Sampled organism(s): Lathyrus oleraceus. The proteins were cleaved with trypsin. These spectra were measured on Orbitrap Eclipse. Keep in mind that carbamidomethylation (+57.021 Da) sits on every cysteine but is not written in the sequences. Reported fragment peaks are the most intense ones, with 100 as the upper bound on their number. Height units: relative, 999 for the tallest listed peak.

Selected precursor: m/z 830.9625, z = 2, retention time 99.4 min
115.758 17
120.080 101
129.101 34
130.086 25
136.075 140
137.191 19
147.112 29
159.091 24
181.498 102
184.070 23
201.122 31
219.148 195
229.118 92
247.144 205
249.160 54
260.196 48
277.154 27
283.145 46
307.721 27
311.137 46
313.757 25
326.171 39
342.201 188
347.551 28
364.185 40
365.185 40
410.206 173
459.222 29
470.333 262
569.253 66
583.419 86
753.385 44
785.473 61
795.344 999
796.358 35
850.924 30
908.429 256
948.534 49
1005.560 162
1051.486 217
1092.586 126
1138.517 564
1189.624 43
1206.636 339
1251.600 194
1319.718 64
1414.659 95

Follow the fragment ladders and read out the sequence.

The precursor has m/z 830.9625 and charge 2+, which gives a neutral mass of 1659.910 Da.

y-ion series, C-terminus onward, starting at 19.018 (water plus a proton):
y1 147.112: +128.094 = K
y2 260.196: +113.084 = L/I
y4 470.333: +210.137 = possibly L/I + P
y5 583.419: +113.086 = L/I
y7 785.473: +202.054 = possibly D + S
y8 948.534: +163.061 = Y
y9 1005.560: +57.026 = G
y10 1092.586: +87.026 = S
y11 1206.636: +114.050 = N
y12 1319.718: +113.082 = L/I
MH+ minus the last y ion: 341.20 = an unassigned stretch

b-ion ladder, read starting at the N-terminus, from a single proton (1.007):
b2 229.118: +228.111 = possibly D + L/I, or E + V, or M + P
b3 342.201: +113.083 = L/I

Partial sequence: [228.111]LLNSGY[202.054]L[210.137]LK. Mass does not tell L from I, so L stands for either.

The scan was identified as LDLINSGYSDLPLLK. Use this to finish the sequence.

228.111 = LD (calculated 228.111)
202.054 = SD (calculated 202.059)
210.137 = PL (calculated 210.137)
Its calculated mass is 1659.908 Da, and the precursor gives 1659.910.

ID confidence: 99%
Fragment ions:
- y1, 147.112
- y2, 260.196
- y4, 470.333
- y5, 583.419
- y7, 785.473
- y8, 948.534
- y9, 1005.560
- y10, 1092.586
- y11, 1206.636
- y12, 1319.718
- b2, 229.118
- b3, 342.201
- y1-H2O, 129.101
- y1-NH3, 130.086
- a2, 201.122
- DLP internal, 326.171
- immonium Y, 136.075